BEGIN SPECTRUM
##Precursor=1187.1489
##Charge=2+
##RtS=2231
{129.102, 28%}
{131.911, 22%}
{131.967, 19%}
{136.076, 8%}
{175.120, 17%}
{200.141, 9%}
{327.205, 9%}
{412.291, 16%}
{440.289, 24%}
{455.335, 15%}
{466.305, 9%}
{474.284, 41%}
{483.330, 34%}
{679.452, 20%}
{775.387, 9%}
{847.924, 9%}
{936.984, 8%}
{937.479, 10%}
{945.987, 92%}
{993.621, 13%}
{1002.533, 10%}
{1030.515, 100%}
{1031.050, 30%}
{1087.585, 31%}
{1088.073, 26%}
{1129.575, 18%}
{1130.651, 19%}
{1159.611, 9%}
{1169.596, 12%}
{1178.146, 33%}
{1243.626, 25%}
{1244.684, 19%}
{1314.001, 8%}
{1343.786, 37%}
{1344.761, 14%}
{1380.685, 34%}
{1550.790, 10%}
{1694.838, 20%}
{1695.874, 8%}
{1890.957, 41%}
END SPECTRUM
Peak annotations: y1 +R at 175.120; y3 +WL at 474.284; y5 +WD at 775.387; y8 +PSA at 1030.515; y9 +V at 1129.575; y10 +N at 1243.626; y11 +H at 1380.685; y13 +GI at 1550.790; y15 +GS at 1694.838; y15++ at 847.924; y17 +PV at 1890.957; y17++ at 945.987; y18++ +L at 1002.533; y19++ +G at 1031.050; y20++ +L at 1087.585; b2 +AK at 200.141; b5 +LGL at 483.330; b7 +PV at 679.452; b11 at 993.621; b14 +HNV at 1343.786; y17-H2O++ at 936.984; y17-NH3++ at 937.479; b5-NH3 at 466.305; a5 at 455.335; precursor-H2O++ at 1178.146; int. KLGL at 412.291
Candidate sequences:
#1 AKLGLPVGSGIHNVPSAWDWLR	high
Modified residues: none
Error: +3.3 ppm
Matched intensity: 75%
Bond coverage: 13 of 21
Protein: Tetrahydromethanopterin S-methyltransferase subunit H (mtrH, Q6LWY7)
Measured neutral mass: 2372.283 Da

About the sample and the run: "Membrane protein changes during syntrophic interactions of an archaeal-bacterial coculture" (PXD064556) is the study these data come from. The study's record names Nitratidesulfovibrio vulgaris str. Hildenborough and Methanococcus maripaludis S2. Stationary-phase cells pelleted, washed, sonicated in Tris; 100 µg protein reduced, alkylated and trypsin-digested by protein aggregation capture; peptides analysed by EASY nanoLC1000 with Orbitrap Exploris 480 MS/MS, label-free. The sample: treatment: monoculture; material: whole cells; medium: CCMA medium, anaerobic, 37 °C; time: stationary phase. Digest: trypsin. Instrument used: Orbitrap Exploris 480. Fragmentation used: HCD.